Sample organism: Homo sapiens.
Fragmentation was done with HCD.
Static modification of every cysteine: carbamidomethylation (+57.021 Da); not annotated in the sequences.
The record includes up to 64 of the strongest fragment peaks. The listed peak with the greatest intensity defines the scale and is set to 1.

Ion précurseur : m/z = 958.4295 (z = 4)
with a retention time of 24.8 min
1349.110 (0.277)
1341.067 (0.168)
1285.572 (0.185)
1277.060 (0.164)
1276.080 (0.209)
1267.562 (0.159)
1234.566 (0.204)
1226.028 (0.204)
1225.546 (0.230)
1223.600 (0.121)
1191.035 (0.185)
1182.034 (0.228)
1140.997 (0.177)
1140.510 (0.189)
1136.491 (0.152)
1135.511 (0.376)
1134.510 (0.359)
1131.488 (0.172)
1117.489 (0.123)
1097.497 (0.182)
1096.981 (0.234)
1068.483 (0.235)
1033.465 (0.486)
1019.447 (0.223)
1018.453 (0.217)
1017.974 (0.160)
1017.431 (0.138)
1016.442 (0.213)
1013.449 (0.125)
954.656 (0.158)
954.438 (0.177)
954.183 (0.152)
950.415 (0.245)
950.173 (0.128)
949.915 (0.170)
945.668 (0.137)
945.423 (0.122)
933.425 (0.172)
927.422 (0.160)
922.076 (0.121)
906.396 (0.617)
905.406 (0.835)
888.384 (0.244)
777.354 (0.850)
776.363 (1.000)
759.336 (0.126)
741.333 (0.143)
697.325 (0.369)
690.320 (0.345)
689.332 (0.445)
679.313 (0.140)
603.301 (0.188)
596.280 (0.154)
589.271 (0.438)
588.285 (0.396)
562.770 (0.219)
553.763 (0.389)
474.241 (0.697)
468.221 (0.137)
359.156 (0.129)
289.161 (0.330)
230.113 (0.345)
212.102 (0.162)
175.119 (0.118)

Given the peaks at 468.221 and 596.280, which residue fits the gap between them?
The gap equals 128.059 and corresponds to glutamine (Q), which has a residue mass of 128.059.

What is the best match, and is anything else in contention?
AGTHTQTPTQTVEQDSSHQTGSTSTQTQESTNGQNR - very high, 99%

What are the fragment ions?
y1+ 175.119
b3-H2O+ 212.102
b3+ 230.113
y2+ 289.161
TQE internal 359.156
b5+ 468.221
y4+ 474.241
b11-H2O++ 553.763
b11++ 562.770
y5+ 588.285
b6+ 596.280
b12-H2O++ 603.301
b7-H2O+ 679.313
y6+ 689.332
b7+ 697.325
y7-NH3+ 759.336
y7+ 776.363
b8-NH3+ 777.354
y8-NH3+ 888.384
y8+ 905.406
b27+++ 933.425
b18-NH3++ 945.423
precursor-NH3++++ 954.183
precursor-NH3++++ isotope 954.438
y9-NH3+ 1016.442
y9+ 1033.465
b20++ 1068.483
y10-NH3+ 1117.489
y10+ 1134.510
y10+ isotope 1135.511
b22++ 1140.510
b23-H2O++ 1182.034
b23++ 1191.035
b12+ 1223.600
b24-H2O++ 1225.546
b24-NH3++ 1226.028
b25-H2O++ 1276.080
b26++ 1349.110

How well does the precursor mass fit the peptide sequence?
The calculated m/z comes out at 958.4316, for an error of -2.1 ppm.

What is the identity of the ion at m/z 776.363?
mz=776.363; ion=y7+; description=the last 7 residues (STNGQNR), charge 1+

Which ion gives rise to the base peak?
The peak at m/z 776.363 is the ion y7+, which here means the last 7 residues (STNGQNR), charge 1+.

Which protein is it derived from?
Cornulin (CRNN, Q9UBG3), residues 291 to 326.